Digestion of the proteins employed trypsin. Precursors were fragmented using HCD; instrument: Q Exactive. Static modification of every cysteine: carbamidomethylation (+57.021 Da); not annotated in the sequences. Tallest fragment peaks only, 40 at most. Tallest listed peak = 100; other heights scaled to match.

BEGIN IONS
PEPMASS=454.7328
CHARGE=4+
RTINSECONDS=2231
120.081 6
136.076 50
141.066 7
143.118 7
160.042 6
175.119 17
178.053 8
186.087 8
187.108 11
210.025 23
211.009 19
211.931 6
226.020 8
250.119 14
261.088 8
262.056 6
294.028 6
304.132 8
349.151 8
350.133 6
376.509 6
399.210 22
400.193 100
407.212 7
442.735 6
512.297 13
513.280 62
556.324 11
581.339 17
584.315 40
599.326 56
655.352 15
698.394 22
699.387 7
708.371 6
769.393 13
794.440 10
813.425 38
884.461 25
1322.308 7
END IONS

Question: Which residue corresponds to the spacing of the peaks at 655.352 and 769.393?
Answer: A difference of 114.041 is observed; it matches asparagine (N), residue mass 114.043.

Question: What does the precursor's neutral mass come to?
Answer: 1814.902 Da, which is the difference m/z − 1.00728 multiplied by 4.

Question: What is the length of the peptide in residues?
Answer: It contains 17 residues.

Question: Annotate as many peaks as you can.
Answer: 175.119 -> y1, 399.210 -> y3, 512.297 -> y4, 599.326 -> y5, 698.394 -> y6, 813.425 -> y7, 407.212 -> y7^2, 884.461 -> y8, 442.735 -> y8^2, 400.193 -> b4, 513.280 -> b5, 584.315 -> b6, 655.352 -> b7, 769.393 -> b8, 556.324 -> a6, 186.087 -> int. AN, 187.108 -> int. VS, 349.151 -> int. ANY, 350.133 -> int. YAD, 136.076 -> imm(Y)

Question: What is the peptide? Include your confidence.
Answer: RAGDIAANYADVSLSHR - confident, 99%

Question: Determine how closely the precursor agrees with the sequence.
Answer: The theoretical m/z is 454.7329, which gives an error of -0.1 ppm.